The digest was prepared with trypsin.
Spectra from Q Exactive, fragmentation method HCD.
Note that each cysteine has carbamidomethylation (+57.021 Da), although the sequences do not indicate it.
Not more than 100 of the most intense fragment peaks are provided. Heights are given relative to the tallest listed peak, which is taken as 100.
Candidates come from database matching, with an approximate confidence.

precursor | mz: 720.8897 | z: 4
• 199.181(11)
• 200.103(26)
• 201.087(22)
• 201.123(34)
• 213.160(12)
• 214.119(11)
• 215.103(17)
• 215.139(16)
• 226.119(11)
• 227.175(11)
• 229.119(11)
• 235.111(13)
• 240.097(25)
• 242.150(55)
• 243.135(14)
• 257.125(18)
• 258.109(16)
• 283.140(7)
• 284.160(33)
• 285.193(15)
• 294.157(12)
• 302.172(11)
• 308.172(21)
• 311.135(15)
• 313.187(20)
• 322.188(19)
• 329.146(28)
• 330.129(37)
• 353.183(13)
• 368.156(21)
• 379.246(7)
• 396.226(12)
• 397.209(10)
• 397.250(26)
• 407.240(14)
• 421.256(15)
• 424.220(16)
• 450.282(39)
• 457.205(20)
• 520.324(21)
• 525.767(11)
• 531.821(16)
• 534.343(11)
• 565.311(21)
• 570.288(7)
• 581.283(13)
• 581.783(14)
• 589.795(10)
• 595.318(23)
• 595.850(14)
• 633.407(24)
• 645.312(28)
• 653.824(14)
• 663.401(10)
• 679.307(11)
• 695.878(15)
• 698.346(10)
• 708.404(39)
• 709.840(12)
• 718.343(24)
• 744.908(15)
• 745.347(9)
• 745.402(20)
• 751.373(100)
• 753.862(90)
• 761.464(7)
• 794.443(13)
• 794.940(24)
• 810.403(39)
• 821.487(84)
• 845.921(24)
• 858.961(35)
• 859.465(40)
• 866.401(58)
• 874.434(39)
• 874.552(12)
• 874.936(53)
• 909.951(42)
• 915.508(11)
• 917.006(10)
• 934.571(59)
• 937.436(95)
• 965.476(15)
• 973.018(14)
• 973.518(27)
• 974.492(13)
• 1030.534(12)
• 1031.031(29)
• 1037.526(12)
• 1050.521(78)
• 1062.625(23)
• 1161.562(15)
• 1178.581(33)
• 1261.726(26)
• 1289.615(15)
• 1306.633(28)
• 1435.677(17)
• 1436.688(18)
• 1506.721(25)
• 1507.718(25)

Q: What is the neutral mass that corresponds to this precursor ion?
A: From (m/z − 1.00728) × 4 we get 2879.530 Da.

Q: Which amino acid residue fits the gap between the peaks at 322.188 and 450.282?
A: Gap of 128.094 observed, consistent with residue mass 128.095 for lysine (K).

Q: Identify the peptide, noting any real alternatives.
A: STLVGHLLLQAGAIAEQQLADGEDKFR
Reliability: 99%

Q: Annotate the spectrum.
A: 199.181 is int LL-CO | 200.103 is int QA | 201.087 is int AE | 213.160 is int LV | 215.139 is int TL | 227.175 is int LL | 240.097 is int EQ-H2O | 242.150 is int LQ | 257.125 is int QQ | 258.109 is int EQ | 284.160 is b3-H2O | 294.157 is int VGH | 302.172 is b3 | 308.172 is int GHL | 311.135 is int AEQ-H2O | 313.187 is int LQA | 322.188 is y2 | 329.146 is int AEQ | 407.240 is int LVGH | 421.256 is int GHLL | 450.282 is y3 | 457.205 is int AEQQ | 525.767 is y9 2+ | 531.821 is b10 2+ | 565.311 is y4 | 581.283 is y10-NH3 2+ | 581.783 is y10-NH3 2+ isotope | 589.795 is y10 2+ | 595.318 is b6 | 595.850 is b12 2+ | 645.312 is y11-NH3 2+ | 653.824 is y11 2+ | 708.404 is b7 | 709.840 is y12-NH3 2+ | 718.343 is y12 2+ | 745.347 is y13-NH3 2+ | 751.373 is y6 | 753.862 is y13 2+ | 810.403 is y14 2+ | 821.487 is b8 | 845.921 is y15 2+ | 866.401 is y7 | 874.434 is y16 2+ | 874.936 is y16 2+ isotope | 909.951 is y17 2+ | 934.571 is b9 | 937.436 is y8 | 965.476 is y18-NH3 2+ | 1030.534 is y19 2+ | 1031.031 is y19 2+ isotope | 1050.521 is y9 | 1062.625 is b10 | 1161.562 is y10-NH3 | 1178.581 is y10 | 1261.726 is b13 | 1289.615 is y11-NH3 | 1306.633 is y11 | 1435.677 is y12 | 1436.688 is y12 isotope | 1506.721 is y13 | 1507.718 is y13 isotope

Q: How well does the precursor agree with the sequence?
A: Calc. m/z 720.8858, error +5.4 ppm.

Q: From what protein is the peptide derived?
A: Elongation factor 1-alpha (tuf, A0A7J4MX99, Methanothermobacter thermautotrophicus), residues 21 to 47.

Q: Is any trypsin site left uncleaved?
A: Missed after K25; count 1.

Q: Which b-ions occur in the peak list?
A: b3, b6, b7, b8, b9, b10, b12 and b13.